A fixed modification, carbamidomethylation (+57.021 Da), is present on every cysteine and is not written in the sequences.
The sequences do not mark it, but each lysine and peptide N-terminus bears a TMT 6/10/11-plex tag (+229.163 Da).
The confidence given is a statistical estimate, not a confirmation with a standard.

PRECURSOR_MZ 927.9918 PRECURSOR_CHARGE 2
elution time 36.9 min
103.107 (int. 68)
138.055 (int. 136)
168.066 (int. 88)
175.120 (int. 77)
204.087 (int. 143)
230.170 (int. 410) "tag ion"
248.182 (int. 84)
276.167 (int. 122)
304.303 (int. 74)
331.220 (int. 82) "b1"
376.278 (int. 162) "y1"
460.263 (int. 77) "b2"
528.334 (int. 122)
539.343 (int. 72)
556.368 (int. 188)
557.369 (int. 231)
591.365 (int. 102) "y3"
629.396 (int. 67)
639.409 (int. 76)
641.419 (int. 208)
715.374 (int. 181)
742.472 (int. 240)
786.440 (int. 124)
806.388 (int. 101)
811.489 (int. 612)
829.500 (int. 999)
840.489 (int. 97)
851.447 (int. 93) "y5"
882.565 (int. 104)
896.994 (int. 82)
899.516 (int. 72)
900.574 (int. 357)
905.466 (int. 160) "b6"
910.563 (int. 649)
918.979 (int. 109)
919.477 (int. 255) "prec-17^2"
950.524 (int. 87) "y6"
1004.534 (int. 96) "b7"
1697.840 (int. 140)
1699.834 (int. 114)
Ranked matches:
  TETMNVVMETNK	0.99
Formula: C72[13C]8H137N17[15N]2O26S2 | Bond coverage: 6 of 11 | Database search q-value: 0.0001 | Protein match: Nucleoprotein TPR (Tpr, F1MA98) | Residues: 1266-1277 | Protein's organism: Rattus norvegicus | Measured neutral mass: 1853.969 Da | Stretches of unproven order: T3-V6, M8-E9, T10-N11

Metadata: Sample origin: Rattus norvegicus. Experimental condition: material: adenohypophysis; multiplexed conditions: negative control and GnRH (gonadorelin) treated. Protease for the digest: trypsin. How were the spectra acquired? On Q Exactive HF, using HCD.